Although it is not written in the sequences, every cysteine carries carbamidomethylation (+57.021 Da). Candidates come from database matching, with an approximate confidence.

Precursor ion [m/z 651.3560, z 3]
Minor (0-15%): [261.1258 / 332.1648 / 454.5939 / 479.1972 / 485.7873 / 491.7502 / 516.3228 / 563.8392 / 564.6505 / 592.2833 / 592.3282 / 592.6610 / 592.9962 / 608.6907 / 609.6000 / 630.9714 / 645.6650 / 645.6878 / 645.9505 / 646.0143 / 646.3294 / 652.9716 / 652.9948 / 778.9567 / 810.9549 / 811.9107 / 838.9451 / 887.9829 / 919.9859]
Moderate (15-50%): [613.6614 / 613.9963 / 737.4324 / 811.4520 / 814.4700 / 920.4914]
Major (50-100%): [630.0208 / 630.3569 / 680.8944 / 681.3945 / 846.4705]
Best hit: IM[Oxidation]SMLPHRPPFLLIDR
Confidence in the match: 85%
Other candidates: IMSM[Oxidation]LPHRPPFLLIDR, 5%
These differ only in where the modification sits.
Formula: C89H146N24O21S2
Precursor mass error: -3.8 ppm
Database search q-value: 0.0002
Protein match: Multifunctional fusion protein (lpxC, A0AAC9D2R4)
Neutral mass: 1951.046 Da
Residues the ladder does not order: S3-M4, P6-H7, P9-R16
Interpreted peaks under the best match:
| m/z | ion |
|---|---|
| 630.3569 | precursor-CH4SO+++ iso1 |
| 846.4705 | y14++ |
| 630.0208 | precursor-CH4SO+++ |
| 681.3945 | y11++ iso1 |
| 680.8944 | y11++ |
| 613.9963 | y15+++ iso1 |
| 737.4324 | y12++ |
| 613.6614 | y15+++ |
| 920.4914 | y15++ iso1 |
| 919.9859 | y15++ |
| 563.8392 | y9++ |
| 592.2833 | b5+ |
| 485.7873 | y8++ |
| 491.7502 | b8++ |
| 564.6505 | y14+++ |
| 261.1258 | b2+ |
| 332.1648 | internal SML |
| 479.1972 | b4+ |

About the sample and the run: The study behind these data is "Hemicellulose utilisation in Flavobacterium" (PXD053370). The sample originates from Flavobacterium sp. F52. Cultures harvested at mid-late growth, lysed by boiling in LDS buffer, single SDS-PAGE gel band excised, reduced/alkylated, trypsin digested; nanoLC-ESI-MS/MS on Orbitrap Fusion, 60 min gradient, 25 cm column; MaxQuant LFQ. The sample: material: whole cells; medium: minimal A medium with glucose. Digestion was done with trypsin. Note that the instrument was Orbitrap Fusion.